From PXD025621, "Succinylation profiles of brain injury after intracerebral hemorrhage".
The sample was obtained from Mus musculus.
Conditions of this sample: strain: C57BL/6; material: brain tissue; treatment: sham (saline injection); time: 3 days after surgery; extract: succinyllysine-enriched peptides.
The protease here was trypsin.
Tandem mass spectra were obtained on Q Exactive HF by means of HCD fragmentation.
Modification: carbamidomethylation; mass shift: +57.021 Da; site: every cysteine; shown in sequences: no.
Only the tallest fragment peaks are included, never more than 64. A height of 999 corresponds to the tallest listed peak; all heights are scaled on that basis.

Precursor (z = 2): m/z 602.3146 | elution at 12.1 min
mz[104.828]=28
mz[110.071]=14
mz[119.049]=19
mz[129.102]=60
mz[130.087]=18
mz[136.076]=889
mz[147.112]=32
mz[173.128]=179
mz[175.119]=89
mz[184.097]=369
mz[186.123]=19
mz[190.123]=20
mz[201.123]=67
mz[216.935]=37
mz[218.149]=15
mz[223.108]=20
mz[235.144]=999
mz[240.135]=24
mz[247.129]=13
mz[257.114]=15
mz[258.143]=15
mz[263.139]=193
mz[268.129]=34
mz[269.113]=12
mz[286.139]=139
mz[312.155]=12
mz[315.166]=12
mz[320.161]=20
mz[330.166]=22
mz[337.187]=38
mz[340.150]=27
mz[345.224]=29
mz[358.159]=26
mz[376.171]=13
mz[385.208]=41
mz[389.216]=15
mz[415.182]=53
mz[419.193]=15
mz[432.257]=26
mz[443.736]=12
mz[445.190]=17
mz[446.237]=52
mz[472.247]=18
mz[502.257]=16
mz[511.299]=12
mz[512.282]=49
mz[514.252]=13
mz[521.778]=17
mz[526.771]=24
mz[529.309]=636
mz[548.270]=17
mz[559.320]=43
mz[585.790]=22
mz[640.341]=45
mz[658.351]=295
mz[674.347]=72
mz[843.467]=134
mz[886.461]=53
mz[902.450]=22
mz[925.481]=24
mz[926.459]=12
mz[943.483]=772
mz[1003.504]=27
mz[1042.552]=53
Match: SLTK(succ)DLGGNAK (0.90)
Modifications: succinylation on K4
Elemental formula: C50H86N14O20
Error: +0.3 ppm
Explained intensity: 10%
Taxon: Mus musculus
Peak assignments: {"173.13": "a2+", "674.35": "y7+", "201.12": "b2+", "129.10": "y1-H2O+", "446.24": "y5+", "559.32": "y6+", "147.11": "y1+", "1003.50": "y9+", "902.45": "y8+", "130.09": "y1-NH3+", "502.26": "y9++", "389.22": "y4+", "218.15": "y2+", "315.17": "y3-NH3+"}